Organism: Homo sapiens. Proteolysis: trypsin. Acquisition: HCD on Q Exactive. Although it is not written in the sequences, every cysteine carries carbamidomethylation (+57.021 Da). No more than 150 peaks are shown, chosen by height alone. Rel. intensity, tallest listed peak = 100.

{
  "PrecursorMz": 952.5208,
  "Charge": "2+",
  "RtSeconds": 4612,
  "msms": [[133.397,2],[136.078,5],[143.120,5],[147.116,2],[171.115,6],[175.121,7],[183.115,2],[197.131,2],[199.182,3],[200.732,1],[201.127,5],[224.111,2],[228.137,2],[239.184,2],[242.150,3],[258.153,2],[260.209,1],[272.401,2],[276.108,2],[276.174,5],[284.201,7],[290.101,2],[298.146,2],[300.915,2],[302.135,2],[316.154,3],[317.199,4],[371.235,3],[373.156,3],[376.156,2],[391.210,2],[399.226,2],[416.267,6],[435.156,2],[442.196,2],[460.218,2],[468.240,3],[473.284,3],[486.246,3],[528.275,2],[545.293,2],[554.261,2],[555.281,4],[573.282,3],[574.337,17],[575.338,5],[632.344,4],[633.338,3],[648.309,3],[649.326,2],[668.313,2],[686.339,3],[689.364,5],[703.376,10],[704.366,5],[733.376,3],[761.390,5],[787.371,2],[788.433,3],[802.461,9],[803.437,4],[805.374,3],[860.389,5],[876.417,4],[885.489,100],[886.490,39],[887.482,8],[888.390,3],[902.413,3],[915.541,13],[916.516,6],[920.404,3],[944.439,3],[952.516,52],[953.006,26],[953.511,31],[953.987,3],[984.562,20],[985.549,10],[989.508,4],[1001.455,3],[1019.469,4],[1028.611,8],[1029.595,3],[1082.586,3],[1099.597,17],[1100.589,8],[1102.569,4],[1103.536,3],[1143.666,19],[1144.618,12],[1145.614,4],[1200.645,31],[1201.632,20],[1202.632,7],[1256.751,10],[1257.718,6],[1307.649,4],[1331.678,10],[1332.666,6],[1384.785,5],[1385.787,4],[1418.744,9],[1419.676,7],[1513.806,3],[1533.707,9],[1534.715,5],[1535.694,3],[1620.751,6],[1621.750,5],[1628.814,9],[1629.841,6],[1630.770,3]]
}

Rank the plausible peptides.
FKDEQIDILVATDVAAR
Confidence: near certain

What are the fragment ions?
175.121 y1 | 317.199 y3 | 416.267 y4 | 632.344 y6 | 703.376 y7 | 802.461 y8 | 915.541 y9 | 1028.611 y10 | 1143.666 y11 | 1256.751 y12 | 1384.785 y13 | 1513.806 y14 | 276.174 b2 | 648.309 b5 | 761.390 b6 | 876.417 b7 | 989.508 b8 | 1102.569 b9 | 1201.632 b10 | 686.339 y7-NH3 | 486.246 b8-H2O++ | 952.516 parent++ | 1202.632 b10 M+1 | 1385.787 y13 M+1